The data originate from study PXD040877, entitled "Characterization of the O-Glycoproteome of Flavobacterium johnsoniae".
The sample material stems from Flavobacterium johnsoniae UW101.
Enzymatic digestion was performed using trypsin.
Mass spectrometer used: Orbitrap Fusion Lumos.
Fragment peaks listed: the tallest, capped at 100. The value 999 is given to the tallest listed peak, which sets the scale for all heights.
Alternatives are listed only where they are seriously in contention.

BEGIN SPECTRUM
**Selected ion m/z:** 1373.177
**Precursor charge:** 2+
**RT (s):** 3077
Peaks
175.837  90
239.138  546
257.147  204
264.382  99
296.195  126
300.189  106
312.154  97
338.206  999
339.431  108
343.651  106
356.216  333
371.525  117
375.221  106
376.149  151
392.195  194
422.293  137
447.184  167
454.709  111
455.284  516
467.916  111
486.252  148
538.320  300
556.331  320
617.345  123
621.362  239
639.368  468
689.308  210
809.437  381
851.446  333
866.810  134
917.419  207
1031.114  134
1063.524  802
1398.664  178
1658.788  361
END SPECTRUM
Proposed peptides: {"[Acetyl]-ITVVTTSTIEPYTSFPDYALELDK": "low, 40%", "something unlisted": "low, 60%"}
Measured neutral mass: 2744.339 Da
Explained peaks:
338.21  b3-H2O
1063.52  y9
239.14  b2-H2O
455.28  b4
639.37  b6-H2O
1658.79  y14
356.22  b3
851.45  y7
556.33  b5
538.32  b5-H2O
689.31  int PDYALE
257.15  b2
1398.66  y12
447.18  int SFPD
376.15  int PDY
486.25  y4-H2O
617.35  y5
300.19  int TVV
375.22  y3